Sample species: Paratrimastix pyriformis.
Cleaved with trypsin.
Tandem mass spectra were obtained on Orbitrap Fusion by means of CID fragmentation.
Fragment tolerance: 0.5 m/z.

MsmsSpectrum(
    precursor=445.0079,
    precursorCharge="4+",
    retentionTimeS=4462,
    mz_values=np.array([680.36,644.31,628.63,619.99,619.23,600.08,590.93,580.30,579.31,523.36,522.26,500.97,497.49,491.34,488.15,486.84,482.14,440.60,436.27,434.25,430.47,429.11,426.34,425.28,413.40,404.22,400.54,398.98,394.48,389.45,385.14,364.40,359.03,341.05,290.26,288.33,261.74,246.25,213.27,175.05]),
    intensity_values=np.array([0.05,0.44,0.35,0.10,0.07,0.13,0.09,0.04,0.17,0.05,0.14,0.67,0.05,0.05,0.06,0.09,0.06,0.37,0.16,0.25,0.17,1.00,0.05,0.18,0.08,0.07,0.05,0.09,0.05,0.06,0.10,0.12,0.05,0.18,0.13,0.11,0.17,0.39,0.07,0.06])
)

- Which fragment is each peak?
  y1 +R (175.05), y2 +I (288.33), y3 +H (425.28), y3^2 (213.27), y4 +P (522.26), y4^2 (261.74), y5 +G (579.31), y5^2 (290.26), y6 +T (680.36), y6^2 (341.05), y7^2 +P (389.45), b4^2 (364.40), b6^2 +C[Carbamidomethyl]L (500.97), b8^2 +PT (600.08), b9^2 +G (628.63), parent-H2O^4 (440.60), y3+i (426.34), y4+i (523.36), y5+i (580.30)

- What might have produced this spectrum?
  [TMT6plex]-LRVEC[Carbamidomethyl]LPTGPHIR - almost certain, 99%

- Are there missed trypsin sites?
  No cut occurred after R2, so the count is 1.

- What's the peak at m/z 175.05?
  The peak at m/z 175.05 is the ion y1, which here means the last residue (R), charge 1+.

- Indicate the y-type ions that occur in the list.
  y1, y2, y3, y4, y5, y6 and y7.